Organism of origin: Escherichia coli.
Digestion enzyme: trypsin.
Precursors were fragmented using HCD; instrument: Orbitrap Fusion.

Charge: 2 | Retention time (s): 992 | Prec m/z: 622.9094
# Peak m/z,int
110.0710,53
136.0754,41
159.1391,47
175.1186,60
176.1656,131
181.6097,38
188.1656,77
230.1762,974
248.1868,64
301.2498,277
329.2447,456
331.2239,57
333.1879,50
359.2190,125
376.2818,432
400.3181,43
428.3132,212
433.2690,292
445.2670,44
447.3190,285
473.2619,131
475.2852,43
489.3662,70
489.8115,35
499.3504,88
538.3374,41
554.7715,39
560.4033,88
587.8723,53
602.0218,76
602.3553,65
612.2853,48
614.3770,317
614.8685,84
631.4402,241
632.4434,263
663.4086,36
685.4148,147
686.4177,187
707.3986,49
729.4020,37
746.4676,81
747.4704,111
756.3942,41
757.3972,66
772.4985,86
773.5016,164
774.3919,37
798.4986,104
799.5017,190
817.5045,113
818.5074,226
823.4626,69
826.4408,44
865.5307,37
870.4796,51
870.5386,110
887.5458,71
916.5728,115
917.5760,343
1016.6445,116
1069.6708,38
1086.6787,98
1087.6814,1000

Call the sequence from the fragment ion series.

The neutral mass of the precursor (m/z 622.9094, 2+) is 1243.804 Da.

Reading the y ions from the C-terminus, with water plus a proton (19.018) as the start:
y1 376.2818: +357.2640 = K(+229.16)
y2 447.3190: +71.0372 = A
y3 560.4033: +113.0843 = L/I
y4 631.4402: +71.0369 = A
y5 746.4676: +115.0274 = D
y6 817.5045: +71.0369 = A
y7 916.5728: +99.0683 = V
Spacing between the final y ion and MH+: 328.24 = V with the terminal +229.16

b series from the N-terminal end, starting value H+ (1.007):
b1 329.2447: +328.2374 = V with the terminal +229.16
b2 428.3132: +99.0685 = V
b3 499.3504: +71.0372 = A
b4 614.3770: +115.0266 = D
b5 685.4148: +71.0378 = A
b6 798.4986: +113.0838 = L/I
Spacing between the final b ion and MH+ minus water: 428.30 = possibly A + K(+229.16) (order not shown)

(+229.16)-VVADAIAK(+229.16), calculated mass 1243.791 Da, is the peptide that was matched. The ladders do not distinguish L from I.

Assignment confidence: 99%
Identified fragments: 301.2498 -> a1, 329.2447 -> b1, 376.2818 -> y1, 400.3181 -> a2, 428.3132 -> b2, 447.3190 -> y2, 499.3504 -> b3, 560.4033 -> y3, 614.3770 -> b4, 631.4402 -> y4, 685.4148 -> b5, 746.4676 -> y5, 798.4986 -> b6, 799.5017 -> y6-H2O, 817.5045 -> y6, 916.5728 -> y7